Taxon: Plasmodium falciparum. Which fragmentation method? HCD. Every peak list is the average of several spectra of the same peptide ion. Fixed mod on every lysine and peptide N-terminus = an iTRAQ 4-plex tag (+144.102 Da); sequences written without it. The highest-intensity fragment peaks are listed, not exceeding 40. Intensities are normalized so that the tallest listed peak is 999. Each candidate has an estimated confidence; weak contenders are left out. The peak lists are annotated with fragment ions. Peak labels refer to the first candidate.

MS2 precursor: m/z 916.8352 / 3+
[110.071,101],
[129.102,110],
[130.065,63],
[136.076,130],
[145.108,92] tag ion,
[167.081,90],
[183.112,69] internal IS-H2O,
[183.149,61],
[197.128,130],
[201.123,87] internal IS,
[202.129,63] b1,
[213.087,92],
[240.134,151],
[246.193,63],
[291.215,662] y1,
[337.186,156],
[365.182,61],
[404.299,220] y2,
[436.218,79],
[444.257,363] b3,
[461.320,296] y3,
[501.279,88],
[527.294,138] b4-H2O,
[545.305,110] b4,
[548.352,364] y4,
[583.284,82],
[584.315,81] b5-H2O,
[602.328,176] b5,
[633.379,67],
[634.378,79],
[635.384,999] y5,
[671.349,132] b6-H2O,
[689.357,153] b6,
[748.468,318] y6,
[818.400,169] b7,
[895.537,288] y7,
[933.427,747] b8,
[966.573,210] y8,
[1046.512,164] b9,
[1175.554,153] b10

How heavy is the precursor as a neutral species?
Subtract 1.00728 from the m/z and multiply the result by 3: 2747.484 Da.

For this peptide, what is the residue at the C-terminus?
It is lysine (K).

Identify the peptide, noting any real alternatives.
1. GIETGSEDLEILPNGLAFISSGLK, 99%

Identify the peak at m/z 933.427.
At m/z 933.427 the ion is b8, which denotes the first 8 residues (GIETGSED), charge 1+.

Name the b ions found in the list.
b1, b3, b4, b5, b6, b7, b8, b9 and b10.

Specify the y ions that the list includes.
y1, y2, y3, y4, y5, y6, y7 and y8.